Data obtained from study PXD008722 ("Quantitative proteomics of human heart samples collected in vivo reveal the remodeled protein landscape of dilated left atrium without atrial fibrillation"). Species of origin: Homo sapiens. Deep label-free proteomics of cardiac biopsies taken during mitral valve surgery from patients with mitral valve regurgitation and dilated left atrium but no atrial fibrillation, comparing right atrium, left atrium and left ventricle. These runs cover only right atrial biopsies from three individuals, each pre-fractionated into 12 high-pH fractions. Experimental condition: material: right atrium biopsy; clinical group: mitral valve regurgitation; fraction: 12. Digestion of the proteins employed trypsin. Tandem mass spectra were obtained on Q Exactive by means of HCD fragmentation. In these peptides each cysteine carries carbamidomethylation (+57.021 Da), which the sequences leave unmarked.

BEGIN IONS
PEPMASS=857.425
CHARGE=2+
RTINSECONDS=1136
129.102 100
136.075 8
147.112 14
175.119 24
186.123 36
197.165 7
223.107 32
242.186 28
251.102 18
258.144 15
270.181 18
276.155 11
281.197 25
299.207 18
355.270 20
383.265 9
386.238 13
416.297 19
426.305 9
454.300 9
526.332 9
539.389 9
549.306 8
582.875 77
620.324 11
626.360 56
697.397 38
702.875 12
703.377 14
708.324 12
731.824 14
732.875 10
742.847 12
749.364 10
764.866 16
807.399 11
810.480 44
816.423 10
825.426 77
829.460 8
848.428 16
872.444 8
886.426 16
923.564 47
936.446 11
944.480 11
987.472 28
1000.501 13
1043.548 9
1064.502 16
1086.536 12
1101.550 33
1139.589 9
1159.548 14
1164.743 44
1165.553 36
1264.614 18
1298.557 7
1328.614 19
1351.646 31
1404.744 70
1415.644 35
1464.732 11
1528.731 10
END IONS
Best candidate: GKLSYTQQ(+0.98)M(+15.99)EDLKR [strong]
Modified residues: deamidation on Q8 and oxidation on M9 | Calculated monoisotopic mass: 1712.8403 Da | Cleavages seen: 9 of 13 | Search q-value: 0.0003 | Taxon: Homo sapiens | Stretches of unproven order: G1-K2, M9-D11, L12-K13
Peak labels:
m/z 136.075: imm. Y
m/z 175.119: y1
m/z 186.123: b2
m/z 281.197: b3-18
m/z 299.207: b3
m/z 386.238: b4
m/z 416.297: y3
m/z 549.306: b5
m/z 708.324: y11^2
m/z 764.866: y12^2
m/z 807.399: y6
m/z 825.426: precursor-64^2
m/z 848.428: precursor-18^2
m/z 872.444: y7-64
m/z 936.446: y7
m/z 1000.501: y8-64
m/z 1064.502: y8
m/z 1101.550: y9-64
m/z 1165.553: y9
m/z 1264.614: y10-64
m/z 1298.557: b11
m/z 1328.614: y10
m/z 1351.646: y11-64
m/z 1415.644: y11
m/z 1464.732: y12-64
m/z 1528.731: y12